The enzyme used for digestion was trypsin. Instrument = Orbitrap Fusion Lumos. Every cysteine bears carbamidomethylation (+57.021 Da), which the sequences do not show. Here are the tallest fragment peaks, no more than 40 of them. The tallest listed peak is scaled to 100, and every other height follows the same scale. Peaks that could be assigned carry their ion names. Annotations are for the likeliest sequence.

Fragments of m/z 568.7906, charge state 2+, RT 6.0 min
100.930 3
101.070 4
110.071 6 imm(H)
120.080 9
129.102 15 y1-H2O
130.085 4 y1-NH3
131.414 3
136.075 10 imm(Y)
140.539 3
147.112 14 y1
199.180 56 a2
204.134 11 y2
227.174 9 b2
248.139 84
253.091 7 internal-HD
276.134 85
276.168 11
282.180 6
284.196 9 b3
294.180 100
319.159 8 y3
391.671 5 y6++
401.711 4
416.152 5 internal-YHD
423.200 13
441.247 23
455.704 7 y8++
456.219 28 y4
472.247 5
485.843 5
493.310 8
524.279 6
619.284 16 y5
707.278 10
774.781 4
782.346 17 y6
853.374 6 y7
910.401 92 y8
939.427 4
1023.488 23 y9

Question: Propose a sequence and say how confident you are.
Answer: LLGAYYHDGK
Conf.: firm
Close rivals: nothing close

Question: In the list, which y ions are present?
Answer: y1, y2, y3, y4, y5, y6, y7, y8 and y9.